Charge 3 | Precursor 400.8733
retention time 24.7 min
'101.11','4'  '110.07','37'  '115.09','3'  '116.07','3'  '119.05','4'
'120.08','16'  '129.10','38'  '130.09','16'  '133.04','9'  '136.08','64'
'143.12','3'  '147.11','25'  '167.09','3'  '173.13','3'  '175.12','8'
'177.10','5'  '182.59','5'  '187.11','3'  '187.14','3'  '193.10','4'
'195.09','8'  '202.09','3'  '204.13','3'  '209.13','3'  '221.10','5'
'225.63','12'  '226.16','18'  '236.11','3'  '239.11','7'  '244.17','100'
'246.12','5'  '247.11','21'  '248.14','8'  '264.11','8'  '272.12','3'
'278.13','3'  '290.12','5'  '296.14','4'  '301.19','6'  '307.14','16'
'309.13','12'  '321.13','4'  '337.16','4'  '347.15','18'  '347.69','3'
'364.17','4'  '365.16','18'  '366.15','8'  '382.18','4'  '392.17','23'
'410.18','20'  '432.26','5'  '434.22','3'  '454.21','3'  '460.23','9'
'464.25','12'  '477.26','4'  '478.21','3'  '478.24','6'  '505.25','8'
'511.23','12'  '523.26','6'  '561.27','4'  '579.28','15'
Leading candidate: [Carbamidomethyl]-GGHTLVDGYPK
Confidence: 0.60
Other candidates: GGH[Carbamidomethyl]TLVDGYPK (prob. 0.15)
The fragments leave the site open.
Precursor neutral mass: 1199.598 Da
Ion assignments for the first candidate:
| m/z | ion |
|---|---|
| 147.11 | y1 |
| 244.17 | y2 |
| 464.25 | y4 |
| 579.28 | y5 |
| 309.13 | b3 |
| 410.18 | b4 |
| 523.26 | b5 |
| 129.10 | y1-H2O |
| 130.09 | y1-NH3 |
| 226.16 | y2-H2O |
| 561.27 | y5-H2O |
| 392.17 | b4-H2O |
| 505.25 | b5-H2O |
| 382.18 | a4 |
| 167.09 | int. GH-CO |
| 195.09 | int. GH |
| 221.10 | int. HT-H2O |
| 239.11 | int. HT |
| 272.12 | int. VDG |
| 278.13 | int. GHT-H2O |
| 296.14 | int. GHT |
| 101.11 | Imm-K |
| 110.07 | Imm-H |
| 136.08 | Imm-Y |

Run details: Material from Equus caballus was analysed. Sample details: material: synovial fluid; extract: native (no depletion). Digestion of the proteins employed trypsin. Spectra from Q Exactive.